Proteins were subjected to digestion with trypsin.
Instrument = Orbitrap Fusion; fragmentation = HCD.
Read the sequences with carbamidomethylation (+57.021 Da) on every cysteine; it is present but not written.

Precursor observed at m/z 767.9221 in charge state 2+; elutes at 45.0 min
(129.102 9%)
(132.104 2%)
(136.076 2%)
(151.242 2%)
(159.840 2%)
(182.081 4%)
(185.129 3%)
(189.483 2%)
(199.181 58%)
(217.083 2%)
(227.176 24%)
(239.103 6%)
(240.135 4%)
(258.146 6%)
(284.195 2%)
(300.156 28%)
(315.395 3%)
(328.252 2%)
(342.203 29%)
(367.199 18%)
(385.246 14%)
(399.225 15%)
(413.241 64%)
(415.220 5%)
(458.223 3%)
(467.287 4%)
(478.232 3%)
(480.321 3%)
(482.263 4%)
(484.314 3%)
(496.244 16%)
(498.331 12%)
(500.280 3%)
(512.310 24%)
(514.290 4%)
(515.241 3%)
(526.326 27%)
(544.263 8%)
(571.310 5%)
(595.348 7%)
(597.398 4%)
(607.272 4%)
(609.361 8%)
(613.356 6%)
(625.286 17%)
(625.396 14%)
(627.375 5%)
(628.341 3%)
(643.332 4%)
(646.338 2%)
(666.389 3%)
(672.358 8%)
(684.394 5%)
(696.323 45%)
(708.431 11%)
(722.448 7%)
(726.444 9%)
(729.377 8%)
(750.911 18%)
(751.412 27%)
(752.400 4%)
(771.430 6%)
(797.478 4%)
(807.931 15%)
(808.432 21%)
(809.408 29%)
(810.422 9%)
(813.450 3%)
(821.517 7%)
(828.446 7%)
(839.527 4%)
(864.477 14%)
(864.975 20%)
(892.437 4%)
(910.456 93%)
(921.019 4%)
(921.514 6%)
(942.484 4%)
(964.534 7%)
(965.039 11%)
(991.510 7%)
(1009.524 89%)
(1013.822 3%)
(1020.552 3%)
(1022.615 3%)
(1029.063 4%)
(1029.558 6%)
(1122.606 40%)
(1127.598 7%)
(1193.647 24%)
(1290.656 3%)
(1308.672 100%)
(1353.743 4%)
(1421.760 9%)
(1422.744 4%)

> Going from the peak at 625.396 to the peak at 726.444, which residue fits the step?
The spacing comes out at 101.048. That corresponds to threonine (T), residue mass 101.048.

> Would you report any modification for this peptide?
Yes. The peptide carries the following: deamidation on Q10.

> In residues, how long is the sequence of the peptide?
Length: 14 residues.

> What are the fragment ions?
y1	182.08
y2	239.10
y3	367.20
y4	496.24
y5	625.29
y6	696.32
y7	809.41
y8	910.46
y9	1009.52
y10	1122.61
y11	1193.65
y12	1308.67
y13	1421.76
b2	227.18
b3	342.20
b4	413.24
b5	526.33
b6	625.40
b7	726.44
b8	839.53
y4-H2O	478.23
y5-H2O	607.27
y8-H2O	892.44
y9-H2O	991.51
y12-H2O	1290.66
b7-H2O	708.43
b8-H2O	821.52
a2	199.18
a4	385.25
a5	498.33
a6	597.40
int(AL)	185.13
int(EK-H2O)	240.14
int(EK)	258.15
int(IDA)	300.16
int(DALV)	399.23
int(TLAQ(deam))	415.22
imm. Y	136.08

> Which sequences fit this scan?
#1 IIDALVTLAQ(deam)EKGY [99%]

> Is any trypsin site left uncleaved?
Yes, 1: after K12.

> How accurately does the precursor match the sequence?
By calculation the m/z is 767.9218, which means an error of +0.4 ppm.

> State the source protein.
Thiol:disulfide interchange protein CycY (cycY, A0A0D8FTV3), residues 172 to 185.

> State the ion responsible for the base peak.
For m/z 1308.672, the assignment is y12: the last 12 residues (DALVTLAQEKGY), charge 1+.